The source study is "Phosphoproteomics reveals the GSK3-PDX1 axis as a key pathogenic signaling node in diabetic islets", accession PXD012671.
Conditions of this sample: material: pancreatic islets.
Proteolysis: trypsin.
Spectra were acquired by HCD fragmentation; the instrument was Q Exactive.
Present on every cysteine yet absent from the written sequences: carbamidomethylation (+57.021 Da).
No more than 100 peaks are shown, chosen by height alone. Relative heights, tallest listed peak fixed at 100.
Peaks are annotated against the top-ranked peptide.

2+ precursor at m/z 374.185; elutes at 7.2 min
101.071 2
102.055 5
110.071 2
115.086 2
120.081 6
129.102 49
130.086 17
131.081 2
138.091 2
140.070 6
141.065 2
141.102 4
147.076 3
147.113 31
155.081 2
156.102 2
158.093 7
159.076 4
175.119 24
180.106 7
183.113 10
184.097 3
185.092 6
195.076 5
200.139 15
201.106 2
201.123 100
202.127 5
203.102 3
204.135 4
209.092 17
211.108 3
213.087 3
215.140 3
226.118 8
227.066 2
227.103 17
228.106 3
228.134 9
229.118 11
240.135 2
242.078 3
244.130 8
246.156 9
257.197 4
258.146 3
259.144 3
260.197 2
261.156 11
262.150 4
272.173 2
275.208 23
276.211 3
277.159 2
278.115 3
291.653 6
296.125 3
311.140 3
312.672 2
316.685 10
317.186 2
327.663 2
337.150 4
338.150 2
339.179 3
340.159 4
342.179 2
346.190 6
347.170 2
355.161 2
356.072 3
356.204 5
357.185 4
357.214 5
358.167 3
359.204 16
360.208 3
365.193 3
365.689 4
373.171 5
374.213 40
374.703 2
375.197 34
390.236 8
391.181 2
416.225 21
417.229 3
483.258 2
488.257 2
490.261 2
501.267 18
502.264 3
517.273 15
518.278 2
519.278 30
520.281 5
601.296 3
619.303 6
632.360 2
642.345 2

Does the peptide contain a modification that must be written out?
No, there is none to report.

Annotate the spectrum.
102.06: a1, 158.09: y1-17, 175.12: y1, 203.10: a2, 213.09: b2-18, 259.14: y5^2, 262.15: y2, 342.18: y3-17, 359.20: y3, 360.21: y3 M+1, 416.23: y4, 417.23: y4 M+1, 517.27: y5, 518.28: y5 M+1, 601.30: y6-17

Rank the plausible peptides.
ETTGPSR
Confidence: 0.99

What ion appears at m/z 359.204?
The peak at m/z 359.204 is y3: the last 3 residues (PSR), charge 1+.